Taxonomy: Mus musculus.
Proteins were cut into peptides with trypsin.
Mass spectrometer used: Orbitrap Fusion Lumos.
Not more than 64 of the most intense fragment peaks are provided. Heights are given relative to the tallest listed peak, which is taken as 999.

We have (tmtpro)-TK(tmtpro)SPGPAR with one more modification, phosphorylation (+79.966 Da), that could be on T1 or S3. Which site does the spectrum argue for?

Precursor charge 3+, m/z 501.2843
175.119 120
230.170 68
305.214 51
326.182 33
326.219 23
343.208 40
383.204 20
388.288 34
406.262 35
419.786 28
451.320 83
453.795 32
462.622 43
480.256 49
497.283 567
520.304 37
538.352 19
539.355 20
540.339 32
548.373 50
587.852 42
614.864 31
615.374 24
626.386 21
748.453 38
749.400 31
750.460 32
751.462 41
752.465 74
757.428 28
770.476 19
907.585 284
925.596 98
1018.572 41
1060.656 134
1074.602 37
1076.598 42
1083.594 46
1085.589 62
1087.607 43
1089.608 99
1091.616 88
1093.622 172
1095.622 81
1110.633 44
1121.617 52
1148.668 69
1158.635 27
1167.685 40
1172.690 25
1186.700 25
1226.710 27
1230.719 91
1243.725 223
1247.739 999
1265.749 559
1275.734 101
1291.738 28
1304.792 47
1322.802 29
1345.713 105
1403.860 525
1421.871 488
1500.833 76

The location is S3: (tmtpro)-TK(tmtpro)S(ph)PGPAR. Looking at b1 at 406.262 and b2^2+ at 419.786, the match is with S3, not with T1.

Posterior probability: 0.98
Ion assignments:
  497.283 y5
  907.585 b3-H3PO4
  175.119 y1
  1085.589 b4-NH3
  305.214 whole tag
  480.256 y5-NH3
  343.208 y3
  406.262 b1
  326.182 y3-NH3
  419.786 b2^2+
  615.374 b7-H3PO4^2+
  383.204 y4-NH3